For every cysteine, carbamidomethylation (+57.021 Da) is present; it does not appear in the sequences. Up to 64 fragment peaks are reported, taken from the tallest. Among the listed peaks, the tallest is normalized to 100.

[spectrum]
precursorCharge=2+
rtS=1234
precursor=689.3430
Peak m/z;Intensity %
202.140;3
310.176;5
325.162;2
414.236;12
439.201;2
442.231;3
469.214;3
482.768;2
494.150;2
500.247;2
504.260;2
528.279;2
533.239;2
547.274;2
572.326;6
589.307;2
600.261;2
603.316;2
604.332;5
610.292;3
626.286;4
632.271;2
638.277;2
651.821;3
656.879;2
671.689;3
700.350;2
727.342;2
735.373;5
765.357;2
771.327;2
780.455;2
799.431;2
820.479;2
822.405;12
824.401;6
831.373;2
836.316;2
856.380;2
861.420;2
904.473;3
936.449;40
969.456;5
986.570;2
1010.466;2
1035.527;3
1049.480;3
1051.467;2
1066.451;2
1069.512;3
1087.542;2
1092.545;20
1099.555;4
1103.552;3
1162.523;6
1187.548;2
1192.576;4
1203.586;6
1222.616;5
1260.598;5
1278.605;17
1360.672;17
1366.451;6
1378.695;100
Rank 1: VGEGVNSYYVYK
Confidence in the match: 99%
Modifications: none
Precursor error: +7.4 ppm
Share of listed intensity explained: 33%
Backbone bonds with an ion: 7 of 11
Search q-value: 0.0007
Stretches of unproven order: G2-E3, Y8-V10, Y11-K12
Assigned peaks:
310.176	y2
735.373	y5
822.405	y6
936.449	y7
1035.527	y8
1092.545	y9
1278.605	y11
442.231	b5
1260.598	y11-H2O
626.286	b7-NH3
1051.467	b10-NH3
414.236	a5

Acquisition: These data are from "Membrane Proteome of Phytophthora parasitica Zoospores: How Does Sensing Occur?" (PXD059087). The analysed material came from Phytophthora nicotianae. Flagella and cell bodies separated, membrane proteins enriched (Mem-PER kit), SDS-PAGE gel bands trypsin-digested, C18 desalted; nanoElute C18 Aurora column, timsTOF Pro, positive DDA-PASEF, PEAKS label-free quantification. Sample details: material: zoospore flagella membrane fraction; time: zoospore stage; medium: V8 liquid medium, then 2% water agar for 7 days, zoospores released in water; extract: membrane-enriched (Mem-PER), SDS-PAGE gel band in-gel tryptic digest. Enzyme used for proteolysis: trypsin. Measured on timsTOF Pro.